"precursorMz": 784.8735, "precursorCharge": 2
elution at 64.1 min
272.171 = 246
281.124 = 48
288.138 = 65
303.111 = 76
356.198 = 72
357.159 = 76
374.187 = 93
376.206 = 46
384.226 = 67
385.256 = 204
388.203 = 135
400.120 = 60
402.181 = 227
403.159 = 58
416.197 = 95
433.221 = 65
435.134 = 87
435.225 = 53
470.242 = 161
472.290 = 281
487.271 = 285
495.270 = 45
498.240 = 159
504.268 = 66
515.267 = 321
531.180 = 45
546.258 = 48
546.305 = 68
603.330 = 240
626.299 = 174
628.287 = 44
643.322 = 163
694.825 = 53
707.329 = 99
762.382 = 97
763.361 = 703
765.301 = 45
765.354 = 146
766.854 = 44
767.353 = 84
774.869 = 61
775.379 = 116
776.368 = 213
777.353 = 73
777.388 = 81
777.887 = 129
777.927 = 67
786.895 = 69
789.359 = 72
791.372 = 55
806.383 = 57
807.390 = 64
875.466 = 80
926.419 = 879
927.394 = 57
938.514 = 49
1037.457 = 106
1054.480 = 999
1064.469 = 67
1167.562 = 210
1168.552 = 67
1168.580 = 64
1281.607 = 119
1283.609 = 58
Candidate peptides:
1) VGMNLQYC(+57.02)MSLPR, probability 70%
2) VGMNIQYC(+57.02)MSLPR, probability 30%
Mass alone cannot separate the I and L versions.
Precursor neutral mass: 1567.732 Da
Peak identities (top candidate): y2 (272.171), y3 (385.256), y4 (472.290), y5 (603.330), y6 (763.361), y7 (926.419), y8 (1054.480), y9 (1167.562), y10 (1281.607), b3 (288.138), b4 (402.181), b5 (515.267), b6 (643.322), b7 (806.383), y8-NH3 (1037.457), b5-NH3 (498.240), b6-NH3 (626.299), b7-NH3 (789.359), a4 (374.187), a5 (487.271), parent-NH3++ (776.368), internal-GMN (303.111), internal-GMNL (416.197)

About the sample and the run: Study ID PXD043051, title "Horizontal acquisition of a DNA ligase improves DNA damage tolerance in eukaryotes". The material is from Adineta vaga. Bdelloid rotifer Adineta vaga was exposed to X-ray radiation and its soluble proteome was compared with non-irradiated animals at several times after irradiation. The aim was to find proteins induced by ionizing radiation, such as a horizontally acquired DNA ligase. Experimental condition: material: whole animal soluble protein extract. Proteins were subjected to digestion with trypsin. Which instrument? timsTOF Pro.